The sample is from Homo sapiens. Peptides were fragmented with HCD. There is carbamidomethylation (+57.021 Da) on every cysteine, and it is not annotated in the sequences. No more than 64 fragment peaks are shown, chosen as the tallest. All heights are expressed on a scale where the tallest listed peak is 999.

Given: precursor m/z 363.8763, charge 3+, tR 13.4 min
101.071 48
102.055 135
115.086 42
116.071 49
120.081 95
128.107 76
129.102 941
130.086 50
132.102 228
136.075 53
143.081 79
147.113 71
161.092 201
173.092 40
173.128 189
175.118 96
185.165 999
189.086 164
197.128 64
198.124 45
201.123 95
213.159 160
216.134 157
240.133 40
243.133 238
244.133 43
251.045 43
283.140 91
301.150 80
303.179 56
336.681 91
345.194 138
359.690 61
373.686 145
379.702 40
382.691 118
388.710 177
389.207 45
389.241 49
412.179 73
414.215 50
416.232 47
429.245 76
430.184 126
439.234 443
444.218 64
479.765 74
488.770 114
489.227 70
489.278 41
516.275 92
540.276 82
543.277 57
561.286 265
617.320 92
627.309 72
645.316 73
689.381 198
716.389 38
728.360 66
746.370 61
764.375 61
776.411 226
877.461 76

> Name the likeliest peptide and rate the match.
LVTSKGDKEL, near certain

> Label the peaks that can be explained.
y1 = 132.102; y3 = 389.241; y5 = 561.286; y6 = 689.381; y6++ = 345.194; y7 = 776.411; y7++ = 388.710; y8 = 877.461; y8++ = 439.234; y9++ = 488.770; b2 = 213.159; b9++ = 479.765; y2-H2O = 243.133; y5-H2O = 543.277; y6-NH3++ = 336.681; y7-H2O++ = 379.702; a2 = 185.165; int TS-CO = 161.092; int VT-CO = 173.128; int TS = 189.086; int SK-H2O = 198.124; int VT = 201.123; int SK = 216.134; int KGD = 301.150; int KGDK = 429.245; immonium E = 102.055

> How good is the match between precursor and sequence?
m/z (calc) = 363.8765; error = -0.6 ppm.

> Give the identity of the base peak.
m/z: 185.165 | Ion: a2 | Description: the first 2 residues (LV), charge 1+, minus CO

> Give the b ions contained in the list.
b2 and b9.